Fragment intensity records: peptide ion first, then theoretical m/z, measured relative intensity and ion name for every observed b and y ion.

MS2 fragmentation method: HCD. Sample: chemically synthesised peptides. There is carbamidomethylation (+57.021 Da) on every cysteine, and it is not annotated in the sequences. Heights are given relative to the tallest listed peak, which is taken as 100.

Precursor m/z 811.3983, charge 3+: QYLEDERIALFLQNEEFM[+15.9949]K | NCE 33
147.113 88 y1+
292.129 60 b2+
294.148 83 y2+
405.213 50 b3+
441.217 85 y3+
559.777 23 b9++
570.259 23 y4+
699.302 23 y5+
813.345 100 y6+
892.456 44 y14++
941.403 63 y7+
1014.491 50 y16++
1047.510 24 b8+
1054.487 70 y8+
1071.033 50 y17++
1118.548 19 b9+
1231.632 20 b10+

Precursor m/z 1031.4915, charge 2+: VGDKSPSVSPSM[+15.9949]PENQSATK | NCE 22
319.198 13 y3+
400.219 39 b4+
406.230 18 y4+
487.251 78 b5+
648.331 24 y6+
770.404 100 b8+
831.886 22 y16++
857.436 65 b9+
874.427 64 y8+
895.933 91 y17++
953.447 18 y18++
981.957 17 y19++
1188.557 37 b12+
1205.547 73 y11+
1292.579 90 y12+
1575.732 66 y15+
1662.764 20 y16+

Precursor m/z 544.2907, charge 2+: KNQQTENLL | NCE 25
132.102 27 y1+
243.145 3 b2+
245.186 23 y2+
300.659 2 b5++
359.229 4 y3+
365.180 3 b6++
371.204 6 b3+
422.201 35 b7++
478.743 83 b8++
488.271 3 y4+
499.262 13 b4+
589.319 3 y5+
600.310 11 b5+
717.378 3 y6+
729.353 23 b6+
843.396 100 b7+
845.436 2 y7+
956.480 41 b8+

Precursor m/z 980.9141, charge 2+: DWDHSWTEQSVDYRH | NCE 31
156.077 33 y1+
302.114 11 b2+
312.178 8 y2+
475.241 100 y3+
554.199 27 b4+
590.268 7 y4+
641.231 33 b5+
772.847 6 y12++
776.369 16 y6+
904.427 12 y7+